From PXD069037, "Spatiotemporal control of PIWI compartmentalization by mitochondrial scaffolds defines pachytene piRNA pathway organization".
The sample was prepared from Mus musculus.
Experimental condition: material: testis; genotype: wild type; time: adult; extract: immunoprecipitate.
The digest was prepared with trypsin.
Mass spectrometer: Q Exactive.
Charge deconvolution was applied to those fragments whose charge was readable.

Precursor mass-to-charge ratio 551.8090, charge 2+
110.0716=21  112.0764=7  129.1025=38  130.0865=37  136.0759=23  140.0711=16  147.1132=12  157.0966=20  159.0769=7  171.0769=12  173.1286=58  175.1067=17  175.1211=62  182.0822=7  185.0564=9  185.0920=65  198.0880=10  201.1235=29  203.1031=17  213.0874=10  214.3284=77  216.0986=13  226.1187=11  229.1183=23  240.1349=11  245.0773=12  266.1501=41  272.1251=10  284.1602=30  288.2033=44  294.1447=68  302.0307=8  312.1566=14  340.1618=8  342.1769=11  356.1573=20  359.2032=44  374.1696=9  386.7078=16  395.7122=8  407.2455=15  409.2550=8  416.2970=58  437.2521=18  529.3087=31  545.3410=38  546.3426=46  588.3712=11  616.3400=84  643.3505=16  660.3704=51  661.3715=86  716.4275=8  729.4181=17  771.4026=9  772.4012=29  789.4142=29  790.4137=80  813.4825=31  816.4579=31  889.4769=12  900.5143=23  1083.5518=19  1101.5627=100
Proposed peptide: TTSPQNITLK
Conf.: 90%
Chemical formula: C47H83N13O17
Theoretical neutral mass: 1101.6030 Da
Share of listed intensity explained: 16%
Source protein: Coiled-coil domain-containing protein 54 (Ccdc54, Q9DAL3)
Assignments: {"147.11": "y1 +K", "588.37": "y5", "716.43": "y6 +Q", "813.48": "y7 +P", "407.25": "y7^2", "900.51": "y8 +S", "203.10": "b2 +TT", "129.10": "y1-18", "130.09": "y1-17", "185.09": "b2-18", "272.13": "b3-18", "175.11": "a2"}